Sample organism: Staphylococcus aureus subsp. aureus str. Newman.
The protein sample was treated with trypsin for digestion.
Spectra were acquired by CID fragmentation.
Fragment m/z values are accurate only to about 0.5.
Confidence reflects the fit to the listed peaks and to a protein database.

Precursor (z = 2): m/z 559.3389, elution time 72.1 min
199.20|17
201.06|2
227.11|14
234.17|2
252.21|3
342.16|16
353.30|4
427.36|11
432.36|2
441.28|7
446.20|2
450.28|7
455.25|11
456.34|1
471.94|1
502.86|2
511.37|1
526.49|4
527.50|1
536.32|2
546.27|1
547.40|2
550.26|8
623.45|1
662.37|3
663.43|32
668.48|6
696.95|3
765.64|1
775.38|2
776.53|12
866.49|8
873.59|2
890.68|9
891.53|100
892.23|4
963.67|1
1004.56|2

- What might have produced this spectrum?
  LIDIVNPTPK(+8)
How sure: high, 99%
Close rivals: nothing close

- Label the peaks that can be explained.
  * 199.20 = a2
* 227.11 = b2
* 234.17 = y2-H2O
* 252.21 = y2
* 342.16 = b3
* 353.30 = y3
* 427.36 = a4
* 432.36 = y4-H2O
* 446.20 = y8 2+
* 450.28 = y4
* 455.25 = b4
* 456.34 = b4 iso1
* 502.86 = y9 2+
* 536.32 = b5-H2O
* 547.40 = y5-NH3
* 550.26 = precursor-H2O 2+
* 663.43 = y6
* 668.48 = b6
* 776.53 = y7
* 866.49 = b8
* 873.59 = y8-H2O
* 891.53 = y8
* 1004.56 = y9

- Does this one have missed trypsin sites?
  Zero missed sites.

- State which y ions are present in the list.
  y2, y3, y4, y6, y7, y8 and y9.